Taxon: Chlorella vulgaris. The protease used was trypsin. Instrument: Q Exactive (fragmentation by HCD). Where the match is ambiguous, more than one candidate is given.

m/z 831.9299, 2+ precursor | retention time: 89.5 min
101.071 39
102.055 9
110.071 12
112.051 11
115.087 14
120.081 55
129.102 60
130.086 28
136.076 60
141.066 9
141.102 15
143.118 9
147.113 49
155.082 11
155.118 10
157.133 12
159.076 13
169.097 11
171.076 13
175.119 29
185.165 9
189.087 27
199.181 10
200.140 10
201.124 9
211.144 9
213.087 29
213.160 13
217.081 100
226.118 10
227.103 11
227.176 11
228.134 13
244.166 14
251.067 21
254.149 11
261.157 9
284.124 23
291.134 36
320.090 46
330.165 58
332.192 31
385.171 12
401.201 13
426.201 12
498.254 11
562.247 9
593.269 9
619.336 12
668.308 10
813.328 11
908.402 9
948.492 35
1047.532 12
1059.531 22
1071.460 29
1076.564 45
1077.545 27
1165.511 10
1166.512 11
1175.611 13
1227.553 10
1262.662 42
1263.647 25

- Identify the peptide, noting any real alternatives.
  SELASVQSELSTVANK (99%)

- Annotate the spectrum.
  y1 = 147.113, y2 = 261.157, y3 = 332.192, y6 = 619.336, y9 = 948.492, y10 = 1076.564, y11 = 1175.611, y12 = 1262.662, b2 = 217.081, b3 = 330.165, b4 = 401.201, y1-H2O = 129.102, y1-NH3 = 130.086, y10-NH3 = 1059.531, a2 = 189.087, imm(Q) = 101.071, imm(E) = 102.055

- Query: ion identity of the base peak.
  Ion b2 is the peak at m/z 217.081: the first 2 residues (SE), charge 1+.

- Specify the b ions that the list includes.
  b2, b3 and b4.